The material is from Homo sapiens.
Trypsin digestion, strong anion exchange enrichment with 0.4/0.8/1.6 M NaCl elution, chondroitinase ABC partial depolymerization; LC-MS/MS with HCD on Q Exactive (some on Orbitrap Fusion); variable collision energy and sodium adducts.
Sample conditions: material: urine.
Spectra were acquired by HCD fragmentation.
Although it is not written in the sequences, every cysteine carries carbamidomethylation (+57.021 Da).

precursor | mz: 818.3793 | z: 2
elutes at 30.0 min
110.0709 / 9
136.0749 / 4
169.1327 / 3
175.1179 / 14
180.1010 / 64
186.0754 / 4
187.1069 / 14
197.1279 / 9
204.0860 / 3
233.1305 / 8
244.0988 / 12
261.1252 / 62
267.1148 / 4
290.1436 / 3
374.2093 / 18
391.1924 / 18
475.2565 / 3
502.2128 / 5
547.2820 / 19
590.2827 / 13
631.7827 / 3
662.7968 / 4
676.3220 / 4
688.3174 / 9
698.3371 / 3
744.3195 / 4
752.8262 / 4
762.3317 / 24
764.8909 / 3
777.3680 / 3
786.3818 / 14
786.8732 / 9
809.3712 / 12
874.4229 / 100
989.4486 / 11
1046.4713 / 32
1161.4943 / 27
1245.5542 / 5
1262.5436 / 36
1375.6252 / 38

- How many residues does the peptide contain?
  Residue count: 15.

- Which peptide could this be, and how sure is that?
  IM[Oxidation]LTDGDPTEGVTDR, probability 0.99

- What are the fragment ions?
  175.1179 y1, 197.1279 b2-CH4SO, 233.1305 a2, 261.1252 b2, 290.1436 y2, 374.2093 b3, 391.1924 y3, 475.2565 b4, 547.2820 y5, 590.2827 b5, 676.3220 y6, 688.3174 y13 2+, 698.3371 b7-CH4SO, 744.3195 b7-H2O, 752.8262 y14-H2O 2+, 762.3317 b7, 777.3680 y7, 786.3818 p-CH4SO 2+, 809.3712 p-H2O 2+, 874.4229 y8, 989.4486 y9, 1046.4713 y10, 1161.4943 y11, 1245.5542 b12, 1262.5436 y12, 1375.6252 y13

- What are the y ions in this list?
  y1, y2, y3, y5, y6, y7, y8, y9, y10, y11, y12 and y13.

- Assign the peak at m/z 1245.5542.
  The annotation at m/z 1245.5542 is b12, which stands for the first 12 residues (IMLTDGDPTEGV), charge 1+.